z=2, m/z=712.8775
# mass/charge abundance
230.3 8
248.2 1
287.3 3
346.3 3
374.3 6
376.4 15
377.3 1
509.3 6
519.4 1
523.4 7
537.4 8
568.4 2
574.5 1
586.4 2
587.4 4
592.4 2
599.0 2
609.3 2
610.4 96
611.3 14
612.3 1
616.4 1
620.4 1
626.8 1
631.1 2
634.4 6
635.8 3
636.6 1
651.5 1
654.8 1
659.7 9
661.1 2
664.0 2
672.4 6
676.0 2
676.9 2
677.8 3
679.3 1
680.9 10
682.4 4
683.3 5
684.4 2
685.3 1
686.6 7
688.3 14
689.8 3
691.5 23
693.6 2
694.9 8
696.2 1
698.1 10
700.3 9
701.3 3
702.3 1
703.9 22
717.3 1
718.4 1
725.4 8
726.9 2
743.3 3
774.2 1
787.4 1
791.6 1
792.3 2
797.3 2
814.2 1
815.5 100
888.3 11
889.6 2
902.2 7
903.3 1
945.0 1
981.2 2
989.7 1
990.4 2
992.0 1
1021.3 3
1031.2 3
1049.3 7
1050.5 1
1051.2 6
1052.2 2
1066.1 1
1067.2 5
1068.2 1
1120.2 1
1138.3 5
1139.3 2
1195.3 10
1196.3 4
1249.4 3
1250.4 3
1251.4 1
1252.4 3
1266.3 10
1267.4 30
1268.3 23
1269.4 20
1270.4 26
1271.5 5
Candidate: (+229.16)-GSYYDSFK(+229.16) (prob. 99%)
Elemental formula: C61[13C]8H99N11[15N]2O19; Theoretical neutral mass: 1423.7389 Da; Share of listed intensity explained: 46%; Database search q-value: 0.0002; Residues the ladder does not order: none
Interpreted peaks: 376.4 (y1), 523.4 (y2), 610.4 (y3), 725.4 (y4), 287.3 (b1), 374.3 (b2), 537.4 (b3), 700.3 (b4), 815.5 (b5), 682.4 (b4-H2O), 797.3 (b5-H2O), 346.3 (a2), 509.3 (a3), 672.4 (a4), 703.9 (prec-H2O++), 377.3 (y1 13C), 611.3 (y3 13C), 701.3 (b4 13C)

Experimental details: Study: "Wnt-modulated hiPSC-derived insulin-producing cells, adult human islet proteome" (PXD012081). This one is from Homo sapiens. Recorded for this sample: run type: fraction series; material: hiPSC-derived pancreatic endocrine cells and adult pancreatic islets (mixed in TMT pool); extract: basic pH reversed-phase peptide fraction. Cleavage enzyme: trypsin. Setup: Orbitrap Fusion, CID. Fragment masses are of low resolution, good to about 0.5 m/z.